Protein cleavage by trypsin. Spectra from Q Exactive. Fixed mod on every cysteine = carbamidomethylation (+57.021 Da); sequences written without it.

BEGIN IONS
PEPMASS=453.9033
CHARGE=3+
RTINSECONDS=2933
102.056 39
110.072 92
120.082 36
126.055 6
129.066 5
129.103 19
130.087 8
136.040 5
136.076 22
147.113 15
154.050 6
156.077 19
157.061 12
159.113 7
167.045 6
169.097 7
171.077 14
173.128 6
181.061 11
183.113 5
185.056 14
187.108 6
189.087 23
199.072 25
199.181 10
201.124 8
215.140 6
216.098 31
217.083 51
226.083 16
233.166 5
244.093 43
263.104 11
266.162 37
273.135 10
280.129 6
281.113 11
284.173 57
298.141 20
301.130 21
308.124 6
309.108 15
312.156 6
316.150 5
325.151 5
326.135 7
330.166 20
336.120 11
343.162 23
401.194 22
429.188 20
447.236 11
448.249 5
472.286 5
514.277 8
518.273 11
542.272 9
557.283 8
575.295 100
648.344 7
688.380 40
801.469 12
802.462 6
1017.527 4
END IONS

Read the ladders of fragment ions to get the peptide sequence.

Charge 3+ and m/z 453.9033 put the neutral mass of the precursor at 1358.688 Da.

Here is the y series, read from the C-terminus and starting from water plus a proton (19.018):
y1 147.113: +128.095 = K
y2 284.173: +137.060 = H
y3 447.236: +163.063 = Y
y4 518.273: +71.037 = A
y5 575.295: +57.022 = G
y6 688.380: +113.085 = L/I
y7 801.469: +113.089 = L/I
Delta (MH+ - last y): 558.23 = an open gap

Reading from the N-terminal end, the b series starts at a proton (1.007):
b2 244.093: +243.086 = a gap (could be D + Q, or E + N, or G + W, in either order)
b3 343.162: +99.069 = V

Between the cleavages of b 343.162 and y 801.469, by the precursor mass: 216.07 = a gap (could be D + T, or E + S, in either order)

Putting the steps together: <243.086>V<216.07>LLGAYHK. This is not a full sequence. Any L could be I.

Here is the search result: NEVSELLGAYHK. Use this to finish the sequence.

Gap 243.086 -> NE (243.086)
Gap 216.07 -> SE (216.075)
The whole peptide comes to 1358.683 Da, against 1358.688 measured.

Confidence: 0.99
Peak assignments: Imm-E at 102.056; Imm-H at 110.072; internal-GA at 129.066; y1-18 at 129.103; y1-17 at 130.087; Imm-Y at 136.076; y1 at 147.113; internal-VS-28 at 159.113; internal-VS-18 at 169.097; internal-VS at 187.108; internal-SE-28 at 189.087; internal-SE-18 at 199.072; a2 at 216.098; internal-SE at 217.083; b2-18 at 226.083; b2 at 244.093; y2-18 at 266.162; internal-YH-28 at 273.135; y2 at 284.173; internal-EVS-18 at 298.141; internal-YH at 301.130; internal-SEL-18 at 312.156; internal-EVS at 316.150; b3-18 at 325.151; b3-17 at 326.135; internal-SEL at 330.166; b3 at 343.162; internal-GAYH at 429.188; y3 at 447.236; y4 at 518.273; y5 at 575.295; y6 at 688.380; y7 at 801.469